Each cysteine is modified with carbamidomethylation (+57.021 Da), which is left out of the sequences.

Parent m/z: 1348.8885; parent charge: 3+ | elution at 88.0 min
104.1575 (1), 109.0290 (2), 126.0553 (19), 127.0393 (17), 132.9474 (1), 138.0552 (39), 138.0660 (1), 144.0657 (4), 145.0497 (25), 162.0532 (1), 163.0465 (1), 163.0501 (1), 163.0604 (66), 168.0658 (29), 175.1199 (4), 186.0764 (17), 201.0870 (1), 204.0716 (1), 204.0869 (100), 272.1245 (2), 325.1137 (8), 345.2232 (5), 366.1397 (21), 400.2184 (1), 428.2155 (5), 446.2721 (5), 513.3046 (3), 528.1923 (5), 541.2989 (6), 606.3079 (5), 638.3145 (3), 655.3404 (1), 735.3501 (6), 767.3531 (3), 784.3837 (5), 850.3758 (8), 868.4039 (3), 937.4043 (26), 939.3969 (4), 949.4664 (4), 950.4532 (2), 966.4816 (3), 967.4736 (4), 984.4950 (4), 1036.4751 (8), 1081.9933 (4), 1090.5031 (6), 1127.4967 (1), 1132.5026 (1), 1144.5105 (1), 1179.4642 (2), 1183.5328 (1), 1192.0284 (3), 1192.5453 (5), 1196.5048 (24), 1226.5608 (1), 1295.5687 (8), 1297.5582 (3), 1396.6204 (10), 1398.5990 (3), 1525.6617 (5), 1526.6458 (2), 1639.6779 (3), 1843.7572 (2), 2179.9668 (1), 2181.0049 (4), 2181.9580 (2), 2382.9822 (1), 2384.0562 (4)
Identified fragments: 138.0552: HexNAc fragment oxonium, 144.0657: HexNAc fragment oxonium, 168.0658: HexNAc-2H2O oxonium, 175.1199: y1, 186.0764: HexNAc-H2O oxonium, 201.0870: internal AE, 204.0869: HexNAc oxonium, 272.1245: internal AEA, 345.2232: y3, 366.1397: HexHexNAc oxonium, 400.2184: a5, 428.2155: b5, 446.2721: y4, 513.3046: a6, 528.1923: Hex2HexNAc oxonium, 541.2989: b6, 606.3079: y5, 638.3145: b7-17, 655.3404: b7, 735.3501: y6, 767.3531: b8-17, 784.3837: b8, 850.3758: y7, 868.4039: b9-17, 937.4043: y8, 966.4816: b10-18, 967.4736: b10-17, 984.4950: b10, 1036.4751: y9, 1090.5031: Y0^2+, 1127.4967: b11-17, 1179.4642: y10-17, 1192.0284: Y1^2+, 1196.5048: y10, 1226.5608: b12-17, 1295.5687: y11, 1396.6204: y12, 1525.6617: y13, 2179.9668: Y0
Proposed sequence: GVAEALN(HexNAc2Hex9)ETVCVSDECTGLR
ID confidence: 90%
Formula: C157H262N28O90S2; Calculated monoisotopic mass: 4043.6227 Da; Mass error: +5.2 ppm; Matched intensity: 67%; Bond coverage: 14 of 19; Neutral mass: 4043.644 Da; Order not shown by the fragments: G1-A5, G18-L19

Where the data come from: For digestion, trypsin was used. Instrument: Q Exactive.